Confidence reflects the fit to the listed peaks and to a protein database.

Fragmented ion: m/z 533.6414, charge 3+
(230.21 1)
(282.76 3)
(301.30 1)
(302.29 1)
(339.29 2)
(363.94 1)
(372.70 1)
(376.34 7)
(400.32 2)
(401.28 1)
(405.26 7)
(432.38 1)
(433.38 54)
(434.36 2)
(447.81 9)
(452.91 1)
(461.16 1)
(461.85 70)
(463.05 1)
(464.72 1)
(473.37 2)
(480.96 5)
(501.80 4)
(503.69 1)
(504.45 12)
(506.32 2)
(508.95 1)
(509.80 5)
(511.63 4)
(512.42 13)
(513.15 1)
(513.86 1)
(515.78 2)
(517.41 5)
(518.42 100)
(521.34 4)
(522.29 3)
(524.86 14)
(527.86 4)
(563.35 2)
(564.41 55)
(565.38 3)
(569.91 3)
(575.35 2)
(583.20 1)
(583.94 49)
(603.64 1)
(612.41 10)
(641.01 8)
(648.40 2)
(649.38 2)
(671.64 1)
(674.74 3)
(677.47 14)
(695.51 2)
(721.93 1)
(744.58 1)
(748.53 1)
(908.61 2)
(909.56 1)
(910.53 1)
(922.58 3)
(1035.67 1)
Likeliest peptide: (tmt)-HQAENLLMGK(tmt) (confidence 0.99)
Modifications: a TMT 6/10/11-plex tag on the N-terminus and a TMT 6/10/11-plex tag on K10
Bonds covered: 6 of 9
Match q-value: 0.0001
From protein: GRB2-related adapter protein 2 (GRAP2, O75791)
Taxon: Homo sapiens
Order not fixed by the main ion series: H1-A3, E4-N5
Ion assignments:
282.76  y3 2+
376.34  y1
405.26  b5 2+
433.38  y2
434.36  y2 M+1
461.85  b6 2+
517.41  y7 2+
518.42  b7 2+
527.86  parent-H2O 3+
564.41  y3
565.38  y3 M+1
583.94  b8 2+
612.41  b9 2+
677.47  y4
922.58  b6

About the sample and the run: The analysed material came from Homo sapiens. Conditions of this sample: run type: fraction series; strain: Jurkat; material: cells; health: T-cell acute lymphoblastic leukemia cell line; time: 4 hours; tmt channels: vehicle (DMSO) x3, ALV1 1 µM, ALV2 1 µM; fraction: 17. The digestion used trypsin. Acquisition: CID on Orbitrap Fusion Lumos. MS2 resolution: low (0.5 m/z tolerance).